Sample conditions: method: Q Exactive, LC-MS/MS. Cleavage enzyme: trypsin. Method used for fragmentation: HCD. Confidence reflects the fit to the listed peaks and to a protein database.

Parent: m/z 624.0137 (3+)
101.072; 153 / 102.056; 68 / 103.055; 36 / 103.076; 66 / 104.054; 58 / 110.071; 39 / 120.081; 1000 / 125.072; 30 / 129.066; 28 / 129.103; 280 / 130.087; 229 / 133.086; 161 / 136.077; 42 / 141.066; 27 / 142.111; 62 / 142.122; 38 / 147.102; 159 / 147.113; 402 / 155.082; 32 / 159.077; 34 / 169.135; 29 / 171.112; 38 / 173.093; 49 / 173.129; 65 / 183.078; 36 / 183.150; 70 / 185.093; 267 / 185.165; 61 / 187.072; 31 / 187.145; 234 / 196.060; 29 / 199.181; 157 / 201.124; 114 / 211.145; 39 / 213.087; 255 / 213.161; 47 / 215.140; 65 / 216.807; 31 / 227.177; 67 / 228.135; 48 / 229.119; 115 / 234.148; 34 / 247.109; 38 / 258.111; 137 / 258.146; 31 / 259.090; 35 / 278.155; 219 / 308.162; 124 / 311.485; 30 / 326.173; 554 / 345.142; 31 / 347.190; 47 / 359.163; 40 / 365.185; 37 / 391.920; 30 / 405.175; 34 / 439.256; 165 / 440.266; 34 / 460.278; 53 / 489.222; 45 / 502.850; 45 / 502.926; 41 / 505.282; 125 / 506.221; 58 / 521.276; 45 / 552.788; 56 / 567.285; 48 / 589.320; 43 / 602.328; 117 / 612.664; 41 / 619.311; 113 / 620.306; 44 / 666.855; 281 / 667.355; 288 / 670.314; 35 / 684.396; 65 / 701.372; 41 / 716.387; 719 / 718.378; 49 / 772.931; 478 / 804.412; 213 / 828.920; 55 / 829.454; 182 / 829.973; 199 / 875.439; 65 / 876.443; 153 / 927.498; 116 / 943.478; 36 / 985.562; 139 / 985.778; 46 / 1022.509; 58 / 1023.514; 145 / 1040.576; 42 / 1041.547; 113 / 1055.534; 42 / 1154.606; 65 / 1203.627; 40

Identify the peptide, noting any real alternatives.
DPLLVEVSRLQDNIMK
Match probability: 99%

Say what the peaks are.
101.072 imm Q, 102.056 imm E, 104.054 imm M, 129.103 y1-H2O, 130.087 y1-NH3, 147.113 y1, 183.150 internal-PL-CO, 185.093 a2, 185.165 internal-LV-CO, 199.181 internal-LL-CO, 201.124 internal-VE-CO, 211.145 internal-PL, 213.087 b2, 213.161 internal-LV, 227.177 internal-LL, 228.135 internal-NI, 229.119 internal-VE, 278.155 y2, 308.162 b3-H2O, 326.173 b3, 439.256 b4, 505.282 y4, 552.788 y9(2+), 602.328 y10(2+), 620.306 y5, 666.855 y11(2+), 667.355 b6, 716.387 y12(2+), 772.931 y13(2+)